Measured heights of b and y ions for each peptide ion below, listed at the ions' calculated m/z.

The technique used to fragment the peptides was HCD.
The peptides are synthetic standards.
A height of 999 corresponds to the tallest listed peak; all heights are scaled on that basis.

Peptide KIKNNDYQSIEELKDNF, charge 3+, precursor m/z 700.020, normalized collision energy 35
166.086  411 y1
242.186  734 b2
280.129  88 y2
357.201  352 b6++
370.281  118 b3
395.156  59 y3
438.732  206 b7++
484.324  29 b4
502.762  176 b8++
523.251  999 y4
546.278  176 b9++
636.335  470 y5
667.341  59 b11++
713.394  411 b6
731.862  59 b12++
765.378  382 y6
876.457  470 b7
894.420  558 y7
909.965  29 b15++
1004.516  147 b8
1007.504  118 y8
1091.548  176 b9
1094.536  147 y9

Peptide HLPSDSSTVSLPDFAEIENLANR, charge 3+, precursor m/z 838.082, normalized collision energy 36
175.119  250 y1
251.150  669 b2
289.162  200 y2
319.151  20 b6++
360.199  260 y3
413.190  50 b8++
473.283  140 y4
506.241  50 b10++
550.262  170 b5
587.326  519 y5
637.294  100 b6
646.318  60 y11++
694.844  20 y12++
716.369  649 y6
724.326  140 b7
742.357  30 b14++
825.374  280 b8
829.453  609 y7
924.442  170 b9
958.495  500 y8
1011.474  290 b10
1029.532  480 y9
1124.558  230 b11
1176.601  380 y10
1291.628  180 y11
1336.638  60 b13
1388.680  999 y12
1588.797  50 y14

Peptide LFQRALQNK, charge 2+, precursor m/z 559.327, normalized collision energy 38
147.113  340 y1
261.160  300 b2
273.163  110 b4++
308.682  50 b5++
389.218  50 b3
486.275  20 b8++
502.298  30 y4
545.319  390 b4
573.336  20 y5
616.357  999 b5
729.441  759 b6
857.499  400 b7
971.542  150 b8

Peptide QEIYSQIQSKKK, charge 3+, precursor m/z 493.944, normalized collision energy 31
147.113  260 y1
258.108  80 b2
275.208  110 y2
309.700  20 y5++
366.242  70 y6++
371.193  30 b3
403.303  20 y3
430.272  70 y7++
473.788  639 y8++
490.335  160 y4
555.319  999 y9++
611.861  350 y10++
618.393  230 y5
621.288  20 b5
667.359  100 b11++
676.383  70 y11++
731.477  160 y6
859.536  50 y7
946.568  70 y8
1109.631  20 y9

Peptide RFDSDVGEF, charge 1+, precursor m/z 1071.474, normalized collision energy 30
304.177  70 b2
419.204  649 b3
506.236  70 b4
621.263  999 b5
720.331  70 b6
777.353  40 b7
906.395  220 b8

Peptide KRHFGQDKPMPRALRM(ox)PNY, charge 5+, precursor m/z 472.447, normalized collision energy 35
182.081  999 y1
211.635  180 b3++
285.169  120 b4++
285.203  100 b2
296.124  40 y2
313.680  180 b5++
333.182  60 b8+++
365.533  40 b9+++
377.709  200 b6++
378.534  80 y9+++
422.262  140 b3
435.222  679 b7++
454.565  80 y11+++
497.264  40 y12+++
499.270  400 b8++
517.277  40 b13+++
518.771  40 y8++
554.972  20 b14+++
567.298  360 y9++
569.331  100 b4
597.299  60 y15+++
626.352  60 b5
632.818  100 y10++
646.322  20 y16+++
681.344  380 y11++
745.392  20 y12++
754.411  40 b6
869.438  100 b7